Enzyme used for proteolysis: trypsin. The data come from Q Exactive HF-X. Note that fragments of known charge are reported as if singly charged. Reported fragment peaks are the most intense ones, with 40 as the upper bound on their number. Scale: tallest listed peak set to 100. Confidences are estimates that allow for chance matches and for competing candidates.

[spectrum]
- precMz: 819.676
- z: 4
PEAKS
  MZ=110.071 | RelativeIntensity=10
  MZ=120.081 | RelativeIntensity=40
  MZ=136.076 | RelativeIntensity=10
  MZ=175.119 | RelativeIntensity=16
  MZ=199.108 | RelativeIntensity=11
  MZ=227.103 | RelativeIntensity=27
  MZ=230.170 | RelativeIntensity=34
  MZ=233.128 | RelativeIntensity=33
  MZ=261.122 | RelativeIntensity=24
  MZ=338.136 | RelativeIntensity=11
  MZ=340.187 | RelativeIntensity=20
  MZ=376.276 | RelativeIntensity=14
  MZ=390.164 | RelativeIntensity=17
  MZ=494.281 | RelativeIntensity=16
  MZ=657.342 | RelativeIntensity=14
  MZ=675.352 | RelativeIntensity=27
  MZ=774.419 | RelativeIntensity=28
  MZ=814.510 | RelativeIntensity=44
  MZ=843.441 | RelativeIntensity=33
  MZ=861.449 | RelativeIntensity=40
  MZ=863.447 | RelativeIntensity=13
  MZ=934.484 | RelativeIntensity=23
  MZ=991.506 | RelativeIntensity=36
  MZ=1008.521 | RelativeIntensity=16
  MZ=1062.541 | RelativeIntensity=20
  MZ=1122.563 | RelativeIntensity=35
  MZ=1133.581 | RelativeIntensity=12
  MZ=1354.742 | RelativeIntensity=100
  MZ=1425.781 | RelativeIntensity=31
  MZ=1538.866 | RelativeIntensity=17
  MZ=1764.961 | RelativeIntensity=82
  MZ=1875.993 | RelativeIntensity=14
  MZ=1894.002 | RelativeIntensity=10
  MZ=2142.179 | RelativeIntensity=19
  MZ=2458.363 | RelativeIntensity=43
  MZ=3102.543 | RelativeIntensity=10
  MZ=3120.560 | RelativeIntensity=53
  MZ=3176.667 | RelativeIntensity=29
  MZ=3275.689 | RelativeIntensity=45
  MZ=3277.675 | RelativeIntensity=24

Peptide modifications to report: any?
Yes, it carries a TMT 6/10/11-plex tag on the N-terminus and a TMT 6/10/11-plex tag on K21.

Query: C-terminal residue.
R = arginine.

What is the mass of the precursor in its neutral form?
The expression (m/z − 1.00728) × 4 evaluates to 3274.675 Da.

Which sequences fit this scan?
1. [TMT6plex]-QESTVSFNPYEPELAPWAADK[TMT6plex]GPQR: 0.99

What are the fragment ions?
F immonium 120.081
Y immonium 136.076
y1 175.119
EP-CO internal 199.108
EP internal 227.103
intact tag 230.170
PY-CO internal 233.128
PY internal 261.122
PEL internal 340.187
PYE internal 390.164
b4-H2O 657.342
b4 675.352
b5 774.419
y5 814.510
b6-H2O 843.441
b6 861.449
b7 1008.521
b8 1122.563
y10 1354.742
y11 1425.781
y12 1538.866
y14 1764.961
y15-H2O 1875.993
y15 1894.002
parent 3275.689

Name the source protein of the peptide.
Tyrosine-protein kinase SYK (SYK, P43405), residues 314 to 338.

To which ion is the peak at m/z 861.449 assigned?
You are looking at b6 at m/z 861.449, which corresponds to the first 6 residues (QESTVS), charge 1+.

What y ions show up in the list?
y1, y5, y10, y11, y12, y14 and y15.